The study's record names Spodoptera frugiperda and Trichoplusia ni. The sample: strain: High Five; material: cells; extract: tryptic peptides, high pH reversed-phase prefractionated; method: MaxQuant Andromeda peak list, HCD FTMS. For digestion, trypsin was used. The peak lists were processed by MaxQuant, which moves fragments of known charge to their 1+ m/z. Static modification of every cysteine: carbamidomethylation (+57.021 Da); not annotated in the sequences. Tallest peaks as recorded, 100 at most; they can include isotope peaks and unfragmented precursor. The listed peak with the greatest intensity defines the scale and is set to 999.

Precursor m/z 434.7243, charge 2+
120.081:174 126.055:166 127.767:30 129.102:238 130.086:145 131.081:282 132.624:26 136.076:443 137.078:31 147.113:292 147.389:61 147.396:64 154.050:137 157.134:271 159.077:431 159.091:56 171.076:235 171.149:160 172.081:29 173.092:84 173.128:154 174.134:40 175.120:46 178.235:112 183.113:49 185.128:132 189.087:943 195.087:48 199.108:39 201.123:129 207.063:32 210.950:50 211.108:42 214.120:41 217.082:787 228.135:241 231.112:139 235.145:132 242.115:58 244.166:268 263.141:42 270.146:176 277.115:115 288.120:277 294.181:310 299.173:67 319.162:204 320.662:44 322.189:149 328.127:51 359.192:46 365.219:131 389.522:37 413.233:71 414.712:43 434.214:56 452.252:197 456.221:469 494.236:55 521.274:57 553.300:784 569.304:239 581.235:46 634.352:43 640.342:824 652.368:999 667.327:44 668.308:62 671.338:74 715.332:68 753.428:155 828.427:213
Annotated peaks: 120.081 [immonium F]; 129.102 [y1-H2O]; 130.086 [y1-NH3]; 147.113 [y1]; 189.087 [a2]; 217.082 [b2]; 294.181 [y2]; 359.192 [int VTSA]; 365.219 [y3]; 452.252 [y4]; 553.300 [y5]; 634.352 [y6-H2O]; 652.368 [y6]
Interpretation: SEVTSAFK (near certain)
Chemical formula: C38H61N9O14 | Share of listed intensity explained: 39% | Taxon: Trichoplusia ni | Precursor neutral mass: 867.434 Da